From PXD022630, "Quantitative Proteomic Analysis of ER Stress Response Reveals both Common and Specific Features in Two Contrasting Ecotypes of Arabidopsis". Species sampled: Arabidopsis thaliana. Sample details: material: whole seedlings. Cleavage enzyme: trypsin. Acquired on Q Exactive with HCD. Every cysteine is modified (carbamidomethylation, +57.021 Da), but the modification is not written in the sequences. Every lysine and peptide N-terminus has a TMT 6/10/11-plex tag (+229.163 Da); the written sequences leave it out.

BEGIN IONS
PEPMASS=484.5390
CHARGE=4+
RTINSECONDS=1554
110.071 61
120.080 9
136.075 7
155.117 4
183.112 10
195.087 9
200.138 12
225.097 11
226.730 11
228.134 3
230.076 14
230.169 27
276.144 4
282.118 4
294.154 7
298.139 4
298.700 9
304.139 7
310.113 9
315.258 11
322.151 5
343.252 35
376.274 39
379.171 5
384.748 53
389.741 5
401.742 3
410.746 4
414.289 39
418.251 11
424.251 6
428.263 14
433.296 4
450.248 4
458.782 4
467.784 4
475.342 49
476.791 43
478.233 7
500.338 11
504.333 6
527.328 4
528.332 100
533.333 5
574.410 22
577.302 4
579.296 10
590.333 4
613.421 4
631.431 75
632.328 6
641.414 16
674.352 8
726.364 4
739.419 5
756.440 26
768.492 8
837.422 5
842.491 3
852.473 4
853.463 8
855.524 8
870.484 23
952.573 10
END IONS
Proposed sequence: IANLDNIPSHGVVK - confident, 99%
Chemical formula: C81[13C]8H149N21[15N]2O24
Error: -4.4 ppm
Matched intensity: 84%
Cleavages seen: 13 of 13
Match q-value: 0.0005
Order not shown by the fragments: none
Interpreted peaks:
- 376.274: y1
- 475.342: y2
- 574.410: y3
- 631.431: y4
- 768.492: y5
- 384.748: y5^2+
- 855.524: y6
- 428.263: y6^2+
- 952.573: y7
- 476.791: y7^2+
- 533.333: y8^2+
- 343.252: b1
- 414.289: b2
- 528.332: b3
- 641.414: b4
- 756.440: b5
- 870.484: b6
- 613.421: y4-18
- 467.784: y7-18^2+
- 739.419: b5-17
- 852.473: b6-18
- 853.463: b6-17
- 315.258: a1
- 500.338: a3
- 842.491: a6
- 195.087: int(HG)
- 200.138: int(NL-28)
- 225.097: int(SH)
- 228.134: int(NL)
- 230.076: int(DN)
- 282.118: int(SHG)
- 294.154: int(HGV)
- 304.139: int(PSH-18)
- 322.151: int(PSH)
- 379.171: int(PSHG)
- 478.233: int(PSHGV)
- 577.302: int(PSHGVV)
- 110.071: immonium H
- 230.169: tag ion